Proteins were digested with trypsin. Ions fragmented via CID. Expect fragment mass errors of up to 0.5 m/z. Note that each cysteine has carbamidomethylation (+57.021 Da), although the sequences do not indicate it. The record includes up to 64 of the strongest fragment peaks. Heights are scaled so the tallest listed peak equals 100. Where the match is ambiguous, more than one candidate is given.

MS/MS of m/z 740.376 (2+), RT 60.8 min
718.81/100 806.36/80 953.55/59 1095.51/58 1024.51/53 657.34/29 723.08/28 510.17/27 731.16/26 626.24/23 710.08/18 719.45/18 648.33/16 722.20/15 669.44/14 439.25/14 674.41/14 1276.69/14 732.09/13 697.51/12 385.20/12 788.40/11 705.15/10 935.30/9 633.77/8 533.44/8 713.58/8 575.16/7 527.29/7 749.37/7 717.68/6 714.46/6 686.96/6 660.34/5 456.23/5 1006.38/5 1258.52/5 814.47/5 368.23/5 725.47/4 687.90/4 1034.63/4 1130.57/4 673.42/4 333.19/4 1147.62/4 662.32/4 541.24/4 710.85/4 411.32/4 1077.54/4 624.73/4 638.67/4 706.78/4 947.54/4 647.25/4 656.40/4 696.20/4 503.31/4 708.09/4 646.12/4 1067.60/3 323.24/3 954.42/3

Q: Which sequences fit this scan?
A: AAAK(carb)AAFGTDSLEGK
Confidence in the match: strong, 90%
Runners-up: none

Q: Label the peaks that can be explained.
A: y3 333.19 | b4-NH3 368.23 | b4 385.20 | b5-NH3 439.25 | b5 456.23 | b6-NH3 510.17 | b6 527.29 | y5 533.44 | y12^2+ 633.77 | y6 648.33 | b7-H2O 656.40 | b7-NH3 657.34 | y13^2+ 669.44 | b7 674.41 | y14^2+ 705.15 | y7 749.37 | y8-H2O 788.40 | y8 806.36 | b9-H2O 814.47 | b10 947.54 | y9 953.55 | y9 13C 954.42 | y10 1024.51 | b11 1034.63 | y11-H2O 1077.54 | y11 1095.51 | b12-NH3 1130.57 | b12 1147.62 | b13-H2O 1258.52 | b13 1276.69

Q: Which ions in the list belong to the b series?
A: b4, b5, b6, b7, b10, b11, b12 and b13.

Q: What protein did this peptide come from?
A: Leucine dehydrogenase (yqiT, P54531), residues 160 to 174.

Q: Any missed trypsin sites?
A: Zero.

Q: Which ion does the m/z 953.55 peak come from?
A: The peak at m/z 953.55 is assigned to y9, which represents the last 9 residues (FGTDSLEGK), charge 1+.